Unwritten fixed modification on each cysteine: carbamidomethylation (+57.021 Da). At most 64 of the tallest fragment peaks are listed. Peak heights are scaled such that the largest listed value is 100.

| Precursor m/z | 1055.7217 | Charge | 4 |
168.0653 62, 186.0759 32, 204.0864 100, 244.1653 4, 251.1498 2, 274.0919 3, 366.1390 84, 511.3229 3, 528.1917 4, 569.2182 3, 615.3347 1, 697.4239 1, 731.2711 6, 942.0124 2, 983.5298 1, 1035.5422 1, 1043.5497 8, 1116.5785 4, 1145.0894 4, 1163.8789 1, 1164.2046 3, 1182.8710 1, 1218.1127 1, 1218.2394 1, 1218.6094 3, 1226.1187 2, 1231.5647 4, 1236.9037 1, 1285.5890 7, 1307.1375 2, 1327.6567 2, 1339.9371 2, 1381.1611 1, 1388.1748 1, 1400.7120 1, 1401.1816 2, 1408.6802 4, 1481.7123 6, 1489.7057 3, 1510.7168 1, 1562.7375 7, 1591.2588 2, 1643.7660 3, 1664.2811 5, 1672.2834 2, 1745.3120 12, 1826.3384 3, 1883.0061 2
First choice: LHINHNN[Glycan:HexNAc6Hex6Fuc1]LTESVGPLPK
Chance of being right: 90%
Next best: none found
Mods: an N-glycan of composition HexNAc6Hex6Fuc1 on N7
Chemical formula: C173H283N31O89
Calculated mass: 4218.8572 Da
Explained intensity: 79%
Bond coverage: 5 of 16
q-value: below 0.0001
Order not fixed by the main ion series: L1-H2, I3-H5, N6-E10, S11-V12, G13-L15, P16-K17
What each peak is: HexNAc oxonium 204.0864, HexHexNAc oxonium 366.1390, HexNAc-2H2O oxonium 168.0653, HexNAc-H2O oxonium 186.0759, Y1^2 1043.5497, y2 244.1653, Y2^2 1145.0894, Y1+Fuc^2 1116.5785, Hex2HexNAc oxonium 528.1917, Y2+Fuc^2 iso1 1218.6094, y5 511.3229, b2 251.1498, Y0^2 942.0124, Y0 1883.0061, Y3^2 1226.1187, Y4^2 1307.1375, y7 697.4239, Y2+Fuc^2 1218.1127, Y5^2 1388.1748, b5 615.3347

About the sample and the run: The digest was prepared with trypsin. Fragmentation: HCD.